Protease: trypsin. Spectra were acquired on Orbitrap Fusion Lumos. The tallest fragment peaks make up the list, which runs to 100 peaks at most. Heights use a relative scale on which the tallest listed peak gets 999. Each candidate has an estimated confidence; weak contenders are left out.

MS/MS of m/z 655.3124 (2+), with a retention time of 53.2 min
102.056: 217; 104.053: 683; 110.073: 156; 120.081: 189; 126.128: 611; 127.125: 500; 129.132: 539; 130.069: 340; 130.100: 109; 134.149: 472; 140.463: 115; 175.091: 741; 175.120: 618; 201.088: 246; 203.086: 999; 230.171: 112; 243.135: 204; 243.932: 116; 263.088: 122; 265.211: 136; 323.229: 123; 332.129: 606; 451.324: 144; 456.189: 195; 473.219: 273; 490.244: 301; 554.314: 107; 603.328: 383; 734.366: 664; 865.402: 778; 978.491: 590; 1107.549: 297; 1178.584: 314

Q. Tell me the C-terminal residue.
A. R, arginine.

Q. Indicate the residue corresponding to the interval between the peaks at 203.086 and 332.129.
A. The match is glutamate (E): gap 129.043, residue mass 129.043.

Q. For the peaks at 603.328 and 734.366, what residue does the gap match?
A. The separation is 131.038, consistent with methionine (M) at residue mass 131.040.

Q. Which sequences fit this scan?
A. MAELMMIWER
Conf.: 99%

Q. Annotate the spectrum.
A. imm. E 102.06 | imm. M 104.05 | a2 175.09 | y1 175.12 | int AE 201.09 | b2 203.09 | int EL 243.14 | int MM 263.09 | b3 332.13 | y3-NH3 473.22 | y3 490.24 | y4 603.33 | y5 734.37 | y6 865.40 | y7 978.49 | y8 1107.55 | y9 1178.58